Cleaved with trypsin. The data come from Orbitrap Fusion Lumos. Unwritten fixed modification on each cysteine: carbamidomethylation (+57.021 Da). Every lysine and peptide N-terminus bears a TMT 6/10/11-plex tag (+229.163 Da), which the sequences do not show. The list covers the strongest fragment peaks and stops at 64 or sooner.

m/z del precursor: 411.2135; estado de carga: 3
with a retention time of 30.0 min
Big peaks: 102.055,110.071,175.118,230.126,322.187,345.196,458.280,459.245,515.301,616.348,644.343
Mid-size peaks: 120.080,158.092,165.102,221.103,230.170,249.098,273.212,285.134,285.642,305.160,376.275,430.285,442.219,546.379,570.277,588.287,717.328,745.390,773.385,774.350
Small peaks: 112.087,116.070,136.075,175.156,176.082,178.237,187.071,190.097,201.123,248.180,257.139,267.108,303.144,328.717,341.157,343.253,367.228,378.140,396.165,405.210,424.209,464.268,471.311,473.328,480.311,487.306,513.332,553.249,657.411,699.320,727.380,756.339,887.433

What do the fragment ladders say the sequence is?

The precursor's neutral mass is 1230.619 Da, given m/z 411.2135 and charge 3+.

Starting from water plus a proton (19.018), the y series reads from the C-terminus:
y1 175.118: +156.100 = R
y2 322.187: +147.069 = F
y3 459.245: +137.058 = H
y4 588.287: +129.042 = E
y5 717.328: +129.041 = E
y6 774.350: +57.022 = G
y7 887.433: +113.083 = L/I
Remainder from the last y ion to MH+: 344.19 = D with the terminal +229.16

The b series goes from the N-terminus, and its starting value is a proton (1.007):
b1 345.196: +344.189 = D with the terminal +229.16
b2 458.280: +113.084 = L/I
b3 515.301: +57.021 = G
b4 644.343: +129.042 = E
b5 773.385: +129.042 = E
Remainder from the last b ion to MH+ minus water: 440.23 = an unread stretch

Calculated mass 1230.620 Da; matched peptide DLGEEHFR. Note that the steps do not separate L from I.

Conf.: 99%
Peaks accounted for:
102.055,immonium E
110.071,immonium H
112.087,immonium R-17
120.080,immonium F
158.092,y1-17
175.118,y1
187.071,int GE
230.126,y3(2+)
230.170,cleaved tag
249.098,int EH-18
257.139,int HF-28
267.108,int EH
285.134,int HF
285.642,y4-18(2+)
305.160,y2-17
322.187,y2
345.196,b1
405.210,precursor-18(3+)
430.285,a2
442.219,y3-17
458.280,b2
459.245,y3
487.306,a3
515.301,b3
570.277,y4-18
588.287,y4
616.348,a4
644.343,b4
699.320,y5-18
717.328,y5
745.390,a5
756.339,y6-18
773.385,b5
774.350,y6
887.433,y7